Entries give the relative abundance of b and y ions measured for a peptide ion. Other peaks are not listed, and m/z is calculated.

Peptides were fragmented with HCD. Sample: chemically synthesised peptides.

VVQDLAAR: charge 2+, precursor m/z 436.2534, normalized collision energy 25
175.119 40 y1
199.144 350 b2
215.642 10 y4²⁺
246.156 80 y2
317.193 130 y3
327.203 50 b3
337.185 160 y6²⁺
386.719 110 y7²⁺
430.277 150 y4
442.230 20 b4
545.304 350 y5
673.363 999 y6
772.431 90 y7

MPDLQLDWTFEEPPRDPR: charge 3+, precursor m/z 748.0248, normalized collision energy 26
175.119 20 y1
229.101 10 b2
272.172 999 y2
344.127 30 b3
457.212 40 b4
585.270 40 b5
698.354 30 b6
715.347 20 y11²⁺
772.860 40 y12²⁺
813.381 30 b7
829.402 60 y13²⁺
893.431 60 y14²⁺
949.973 30 y15²⁺
985.951 679 b16²⁺
999.460 10 b8
1007.487 50 y16²⁺
1056.013 60 y17²⁺
1505.662 20 b12

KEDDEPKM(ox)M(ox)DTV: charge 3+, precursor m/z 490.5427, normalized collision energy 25
118.086 479 y1
219.134 169 y2
309.124 42 b5²⁺
373.172 70 b3
421.698 14 b7²⁺
427.193 99 y7²⁺
488.199 225 b4
495.216 42 b8²⁺
568.734 169 b9²⁺
617.241 521 b5
626.247 732 b10²⁺
676.771 999 b11²⁺
714.294 14 b6
842.389 28 b7
853.379 28 y7

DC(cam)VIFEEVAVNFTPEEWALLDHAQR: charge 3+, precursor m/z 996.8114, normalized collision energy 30
175.119 80 y1
276.065 819 b2
303.178 50 y2
374.215 110 y3
375.133 999 b3
488.217 270 b4
511.274 470 y4
619.817 10 y10²⁺
626.300 260 y5
635.286 80 b5
732.865 410 y12²⁺
739.385 220 y6
764.328 80 b6
783.389 170 y13²⁺
852.469 190 y7
856.923 90 y14²⁺
893.371 80 b7
913.945 180 y15²⁺
923.506 220 y8
963.479 150 y16²⁺
992.439 50 b8
998.997 170 y17²⁺
1048.532 70 y18²⁺
1063.476 30 b9
1109.585 190 y9
1113.053 60 y19²⁺
1177.574 70 y20²⁺
1238.628 80 y10
1251.108 130 y21²⁺
1307.651 30 y22²⁺
1367.670 40 y11
1464.723 769 y12
1565.771 160 y13
1712.839 60 y14
1826.882 70 y15
1925.950 30 y16

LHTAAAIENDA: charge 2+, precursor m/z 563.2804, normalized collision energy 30
205.082 300 y2
251.150 180 b2
283.158 20 b6²⁺
319.125 160 y3
339.700 50 b7²⁺
352.198 80 b3
404.222 40 b8²⁺
423.235 60 b4
448.167 60 y4
461.243 20 b9²⁺
494.272 210 b5
518.757 60 b10²⁺
561.251 20 y5
565.309 999 b6
678.393 629 b7
807.436 300 b8
921.479 70 b9
1036.506 20 b10

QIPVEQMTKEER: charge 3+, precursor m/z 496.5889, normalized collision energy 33
175.119 230 y1
242.150 100 b2
304.162 180 y2
397.197 20 y6²⁺
433.204 90 y3
461.227 80 y7²⁺
525.748 260 y8²⁺
561.299 140 y4
575.282 350 y9²⁺
623.808 999 y10²⁺
662.347 240 y5
680.350 60 y11²⁺
793.387 190 y6
921.446 170 y7
1050.488 380 y8
1149.557 90 y9

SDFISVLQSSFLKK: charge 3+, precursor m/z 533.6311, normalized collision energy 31
147.113 120 y1
203.066 480 b2
275.208 100 y2
350.135 300 b3
388.292 50 y3
419.245 40 y7²⁺
463.219 50 b4
475.787 280 y8²⁺
525.321 120 y9²⁺
535.360 40 y4
550.251 20 b5
568.837 999 y10²⁺
622.392 110 y5
625.379 529 y11²⁺
649.319 20 b6
698.914 360 y12²⁺
709.424 410 y6
756.427 80 y13²⁺
837.483 370 y7
950.567 420 y8
1049.635 100 y9
1136.667 340 y10
1249.751 10 y11

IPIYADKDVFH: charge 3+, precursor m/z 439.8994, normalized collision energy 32
156.077 999 y1
211.144 759 b2
303.145 380 y2
323.171 120 y5²⁺
380.685 50 y6²⁺
402.214 679 y3
416.203 210 y7²⁺
497.735 659 y8²⁺
508.277 959 b9²⁺
517.241 240 y4
554.277 300 y9²⁺
558.329 40 b5
602.803 310 y10²⁺
645.336 240 y5
760.362 300 y6
831.400 480 y7
994.463 759 y8
1107.547 90 y9

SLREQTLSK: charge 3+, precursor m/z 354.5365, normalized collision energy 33
147.113 659 y1
179.116 50 b3²⁺
201.123 150 b2
234.145 999 y2
347.229 180 y3
357.224 100 b3
431.243 170 y7²⁺
448.277 120 y4
486.267 140 b4
487.785 60 y8²⁺
614.326 140 b5
705.378 10 y6
715.373 100 b6
828.457 40 b7

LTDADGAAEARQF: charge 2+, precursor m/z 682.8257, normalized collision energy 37
166.086 30 y1
215.139 280 b2
294.145 60 y2
330.166 310 b3
401.203 40 b4
450.246 110 y3
521.283 589 y4
626.284 20 y12²⁺
650.326 290 y5
721.363 519 y6
792.400 250 y7
849.421 999 y8
964.448 669 y9
1035.485 360 y10
1150.512 340 y11
1251.560 100 y12